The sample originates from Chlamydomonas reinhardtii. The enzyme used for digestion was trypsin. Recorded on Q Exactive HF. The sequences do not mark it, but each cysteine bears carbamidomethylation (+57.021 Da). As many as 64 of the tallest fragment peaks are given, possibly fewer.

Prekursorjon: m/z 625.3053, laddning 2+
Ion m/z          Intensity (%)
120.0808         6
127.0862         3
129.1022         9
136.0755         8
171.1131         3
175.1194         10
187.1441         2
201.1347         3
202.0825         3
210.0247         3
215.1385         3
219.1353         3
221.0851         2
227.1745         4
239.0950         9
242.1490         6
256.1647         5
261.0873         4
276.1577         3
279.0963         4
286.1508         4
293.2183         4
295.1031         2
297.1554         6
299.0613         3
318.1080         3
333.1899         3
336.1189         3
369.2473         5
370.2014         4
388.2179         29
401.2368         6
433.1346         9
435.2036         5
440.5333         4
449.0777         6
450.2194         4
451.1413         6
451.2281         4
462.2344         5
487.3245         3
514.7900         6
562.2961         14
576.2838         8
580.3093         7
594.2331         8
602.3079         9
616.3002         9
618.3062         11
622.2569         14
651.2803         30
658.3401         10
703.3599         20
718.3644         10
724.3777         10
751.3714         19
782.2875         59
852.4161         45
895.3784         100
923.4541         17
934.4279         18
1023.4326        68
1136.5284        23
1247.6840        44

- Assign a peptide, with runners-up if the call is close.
  1. LLQLCCESAR (very high)

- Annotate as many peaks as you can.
  m/z 895.3784: y7
m/z 1023.4326: y8
m/z 782.2875: y6
m/z 1136.5284: y9
m/z 622.2569: y5
m/z 175.1194: y1
m/z 616.3002: precursor-H2O 2+
m/z 462.2344: y4
m/z 227.1745: b2
m/z 333.1899: y3

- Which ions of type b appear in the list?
  b2.

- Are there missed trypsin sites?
  No missed sites.

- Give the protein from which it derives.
  PX domain-containing protein (CHLRE_07g326450v5, A0A2K3DJJ2), residues 389 to 398.

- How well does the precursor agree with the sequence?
  Calc. m/z 625.3050, error +0.5 ppm.